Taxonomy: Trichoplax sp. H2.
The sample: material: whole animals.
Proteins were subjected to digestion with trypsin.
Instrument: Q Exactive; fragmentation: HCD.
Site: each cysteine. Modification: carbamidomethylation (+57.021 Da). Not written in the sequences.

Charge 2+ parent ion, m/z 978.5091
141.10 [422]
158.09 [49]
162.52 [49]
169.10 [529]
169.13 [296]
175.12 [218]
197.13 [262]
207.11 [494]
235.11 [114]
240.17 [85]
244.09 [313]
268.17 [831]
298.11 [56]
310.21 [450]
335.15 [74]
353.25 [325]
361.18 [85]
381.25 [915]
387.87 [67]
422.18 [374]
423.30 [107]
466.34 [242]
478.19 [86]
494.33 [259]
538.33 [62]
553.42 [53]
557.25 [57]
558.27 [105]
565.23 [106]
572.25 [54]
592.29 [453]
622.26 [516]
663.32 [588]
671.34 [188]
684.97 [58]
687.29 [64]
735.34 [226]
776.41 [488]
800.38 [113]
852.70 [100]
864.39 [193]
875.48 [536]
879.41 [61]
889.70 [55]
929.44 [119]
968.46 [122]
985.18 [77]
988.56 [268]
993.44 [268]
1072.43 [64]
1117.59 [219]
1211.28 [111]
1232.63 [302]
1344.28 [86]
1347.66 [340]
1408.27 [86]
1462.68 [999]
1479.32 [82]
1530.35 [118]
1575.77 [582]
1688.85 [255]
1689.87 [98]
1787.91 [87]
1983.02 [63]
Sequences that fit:
#1 APVLIDDDEIVIAGISCR	near certain
Mods: only the fixed ones
Bonds covered: 15 of 17
Precursor neutral mass: 1955.004 Da
Order taken from the database: A1-P2, G14-I15
Annotation: a2 141.10 | y1-NH3 158.09 | b2 169.10 | internal-PV-CO 169.13 | y1 175.12 | internal-PV 197.13 | a3 240.17 | b3 268.17 | internal-PVL 310.21 | y2 335.15 | a4 353.25 | b4 381.25 | y3 422.18 | internal-PVLI 423.30 | a5 466.34 | b5 494.33 | internal-PVLID 538.33 | y5 592.29 | y6 663.32 | y7 776.41 | y8 875.48 | b9 968.46 | y9 988.56 | y10 1117.59 | y11 1232.63 | y12 1347.66 | y13 1462.68 | y14 1575.77 | y15 1688.85 | y16 1787.91